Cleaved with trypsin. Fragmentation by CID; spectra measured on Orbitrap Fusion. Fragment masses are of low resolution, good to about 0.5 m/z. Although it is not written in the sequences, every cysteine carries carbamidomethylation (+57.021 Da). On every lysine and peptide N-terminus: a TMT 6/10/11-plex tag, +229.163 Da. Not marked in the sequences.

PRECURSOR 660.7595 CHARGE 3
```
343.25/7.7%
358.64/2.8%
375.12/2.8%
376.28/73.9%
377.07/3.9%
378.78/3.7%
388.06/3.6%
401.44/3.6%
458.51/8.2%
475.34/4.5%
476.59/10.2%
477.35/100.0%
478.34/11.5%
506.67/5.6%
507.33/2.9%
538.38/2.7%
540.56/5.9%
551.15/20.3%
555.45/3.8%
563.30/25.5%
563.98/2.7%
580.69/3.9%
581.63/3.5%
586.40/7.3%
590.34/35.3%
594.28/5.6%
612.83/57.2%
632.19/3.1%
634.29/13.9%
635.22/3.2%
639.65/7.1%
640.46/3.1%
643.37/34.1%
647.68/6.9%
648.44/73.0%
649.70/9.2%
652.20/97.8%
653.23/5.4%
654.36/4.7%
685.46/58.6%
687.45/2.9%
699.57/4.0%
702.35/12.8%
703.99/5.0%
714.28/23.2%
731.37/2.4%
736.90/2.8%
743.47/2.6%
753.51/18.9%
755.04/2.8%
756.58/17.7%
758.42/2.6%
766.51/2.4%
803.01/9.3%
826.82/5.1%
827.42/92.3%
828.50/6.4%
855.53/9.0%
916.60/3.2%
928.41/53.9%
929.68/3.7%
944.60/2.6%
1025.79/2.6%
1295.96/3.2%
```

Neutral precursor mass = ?
Mass (neutral) 1979.257 Da, computed as (m/z − 1.00728) × 3.

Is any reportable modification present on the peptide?
Nope.

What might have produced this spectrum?
TAALLGQAGIVAPLVK [0.99]

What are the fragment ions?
{"y4^2": 343.25, "y1": 376.28, "y2": 475.34, "b10^2": 563.30, "b4": 586.40, "y10^2 or b11^2": 612.83, "b12^2": 648.44, "y4": 685.46, "b5": 699.57, "b14^2": 753.51, "y5": 756.58, "b15^2": 803.01, "y6": 855.53, "y8": 1025.79}

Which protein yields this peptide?
Uncharacterized protein (PAPYR_4499, A0ABQ8UME7), residues 372 to 387.